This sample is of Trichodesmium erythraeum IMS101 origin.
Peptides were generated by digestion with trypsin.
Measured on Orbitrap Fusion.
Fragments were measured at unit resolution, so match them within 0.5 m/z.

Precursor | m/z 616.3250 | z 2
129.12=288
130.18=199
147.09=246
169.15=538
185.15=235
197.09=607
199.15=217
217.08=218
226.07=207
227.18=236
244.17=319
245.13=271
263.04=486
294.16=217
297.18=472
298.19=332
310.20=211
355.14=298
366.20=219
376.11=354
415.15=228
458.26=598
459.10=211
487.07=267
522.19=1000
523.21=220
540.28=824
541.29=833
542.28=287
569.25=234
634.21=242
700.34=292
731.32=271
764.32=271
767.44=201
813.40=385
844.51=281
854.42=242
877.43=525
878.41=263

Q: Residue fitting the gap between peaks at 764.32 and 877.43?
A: Difference 113.11, in line with leucine or isoleucine (L/I) (residue mass 113.08).

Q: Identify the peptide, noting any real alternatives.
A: ASPVLLEPMM(ox)K
Conf.: good
Other candidates: ASPVLLEPM(ox)MK, speculative

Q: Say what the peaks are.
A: y4 (522.19); y7 (877.43); b4 (355.14); y1-H2O (129.12); y6 (764.32); y7 13C (878.41); y1 (147.09); y5-NH3 (634.21); y4 13C (523.21); y2 (294.16)